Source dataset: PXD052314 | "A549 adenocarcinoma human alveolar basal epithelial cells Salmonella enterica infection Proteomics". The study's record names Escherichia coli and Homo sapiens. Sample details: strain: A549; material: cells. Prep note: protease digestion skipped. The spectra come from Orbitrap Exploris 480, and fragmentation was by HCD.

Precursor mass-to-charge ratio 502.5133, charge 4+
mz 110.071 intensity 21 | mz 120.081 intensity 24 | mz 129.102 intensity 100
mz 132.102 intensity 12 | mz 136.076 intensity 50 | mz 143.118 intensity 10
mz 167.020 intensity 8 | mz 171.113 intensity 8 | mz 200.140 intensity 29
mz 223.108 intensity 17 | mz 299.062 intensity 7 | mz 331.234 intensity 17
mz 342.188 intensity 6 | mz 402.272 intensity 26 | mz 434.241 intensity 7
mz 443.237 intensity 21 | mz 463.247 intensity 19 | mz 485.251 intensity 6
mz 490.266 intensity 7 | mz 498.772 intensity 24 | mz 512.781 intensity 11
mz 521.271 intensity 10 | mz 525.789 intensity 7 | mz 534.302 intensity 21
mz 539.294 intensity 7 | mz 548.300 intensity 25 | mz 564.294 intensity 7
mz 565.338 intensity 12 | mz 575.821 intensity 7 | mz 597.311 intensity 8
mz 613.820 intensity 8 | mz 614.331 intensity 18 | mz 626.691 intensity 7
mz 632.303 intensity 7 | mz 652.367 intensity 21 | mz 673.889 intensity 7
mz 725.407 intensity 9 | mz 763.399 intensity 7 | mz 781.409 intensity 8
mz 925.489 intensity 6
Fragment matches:
| m/z | ion |
|---|---|
| 132.102 | y1 |
| 331.234 | y3 |
| 402.272 | y4 |
| 565.338 | y5 |
| 652.367 | y6 |
| 781.409 | y7 |
| 342.188 | b3 |
| 443.237 | b4 |
| 597.311 | b6 |
| 725.407 | b7 |
| 925.489 | b9 |
| 463.247 | b9^2 |
| 512.781 | b10^2 |
| 548.300 | b11^2 |
| 613.820 | b12^2 |
| 763.399 | y7-H2O |
| 539.294 | b11-H2O^2 |
| 143.118 | int. AV-CO |
| 171.113 | int. AV |
| 200.140 | int. AK |
| 434.241 | int. YAKA |
| 136.076 | Imm-Y |
Best match: ANRTPGKEAVAMESYAKAL (confident, 99%)
Mods: none; Formula: C86H143N25O28S; Calculated mass: 2006.0255 Da; Precursor error: -0.7 ppm; Intensity explained: 52%; Source protein: T-complex protein 1 subunit beta (CCT2, P78371); Measured neutral mass: 2006.024 Da; Stretches of unproven order: A1-R3, P5-G6, E8-A9, K17-A18